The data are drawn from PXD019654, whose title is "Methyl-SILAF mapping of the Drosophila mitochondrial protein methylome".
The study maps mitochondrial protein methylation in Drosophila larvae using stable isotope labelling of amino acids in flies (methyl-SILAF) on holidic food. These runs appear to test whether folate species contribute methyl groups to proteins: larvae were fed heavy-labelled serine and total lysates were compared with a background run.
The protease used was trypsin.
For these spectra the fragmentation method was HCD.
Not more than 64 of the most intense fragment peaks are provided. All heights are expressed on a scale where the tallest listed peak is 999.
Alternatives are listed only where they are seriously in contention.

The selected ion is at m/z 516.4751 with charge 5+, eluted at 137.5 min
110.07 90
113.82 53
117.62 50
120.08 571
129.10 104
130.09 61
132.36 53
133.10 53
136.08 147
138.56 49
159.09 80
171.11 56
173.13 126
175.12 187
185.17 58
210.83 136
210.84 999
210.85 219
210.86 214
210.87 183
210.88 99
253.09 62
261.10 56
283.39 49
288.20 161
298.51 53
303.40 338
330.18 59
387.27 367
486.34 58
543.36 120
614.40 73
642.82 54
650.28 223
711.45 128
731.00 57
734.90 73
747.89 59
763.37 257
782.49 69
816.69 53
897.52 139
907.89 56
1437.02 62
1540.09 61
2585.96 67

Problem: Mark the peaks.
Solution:
175.12: y1 +R
288.20: y2 +L
387.27: y3 +V
486.34: y4 +V
543.36: y5 +G
614.40: y6 +A
711.45: y7 +P
782.49: y8 +A
897.52: y9 +D
734.90: y14++
650.28: b6
763.37: b7 +I
253.09: int HD
110.07: imm H
120.08: imm F
136.08: imm Y

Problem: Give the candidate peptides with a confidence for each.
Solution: KGGEDYIFSLLTGYHDAPAGVVLR
P(correct): 99%